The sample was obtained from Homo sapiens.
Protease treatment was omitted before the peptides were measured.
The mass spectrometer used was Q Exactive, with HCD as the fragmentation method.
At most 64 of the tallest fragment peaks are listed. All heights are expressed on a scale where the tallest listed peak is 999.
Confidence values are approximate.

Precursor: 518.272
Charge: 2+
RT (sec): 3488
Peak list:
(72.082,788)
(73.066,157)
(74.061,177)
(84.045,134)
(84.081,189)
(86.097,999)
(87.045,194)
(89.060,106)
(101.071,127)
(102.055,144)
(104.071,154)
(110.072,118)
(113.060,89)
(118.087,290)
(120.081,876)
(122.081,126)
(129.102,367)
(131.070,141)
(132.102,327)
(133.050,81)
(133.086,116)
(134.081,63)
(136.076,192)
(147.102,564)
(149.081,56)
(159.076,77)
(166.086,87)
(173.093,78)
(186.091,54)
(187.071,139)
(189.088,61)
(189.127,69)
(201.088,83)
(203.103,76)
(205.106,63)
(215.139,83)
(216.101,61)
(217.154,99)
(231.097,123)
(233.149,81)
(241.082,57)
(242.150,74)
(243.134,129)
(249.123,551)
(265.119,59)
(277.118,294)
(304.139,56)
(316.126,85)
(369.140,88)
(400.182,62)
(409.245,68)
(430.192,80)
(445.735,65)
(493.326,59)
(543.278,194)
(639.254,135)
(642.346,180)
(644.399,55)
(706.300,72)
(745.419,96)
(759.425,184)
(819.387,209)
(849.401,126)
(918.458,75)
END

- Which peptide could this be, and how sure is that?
    FEDGEKIVV 99%

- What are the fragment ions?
  118.09 is y1 +V, 217.15 is y2 +V, 644.40 is y6, 759.43 is y7 +D, 277.12 is b2 +FE, 706.30 is b6, 819.39 is b7 +I, 918.46 is b8 +V, 249.12 is a2, 159.08 is internal GE-CO, 187.07 is internal GE, 430.19 is internal DGEK, 72.08 is imm. V, 84.05 is imm. E-H2O, 84.08 is imm. K-NH3, 86.10 is imm. L/I, 102.06 is imm. E, 120.08 is imm. F

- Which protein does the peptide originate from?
  cAMP-dependent protein kinase type I-beta regulatory subunit (PRKAR1B, P31321), residues 276 to 284.

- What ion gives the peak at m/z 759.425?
  m/z 759.425: y7, the last 7 residues (DGEKIVV), charge 1+.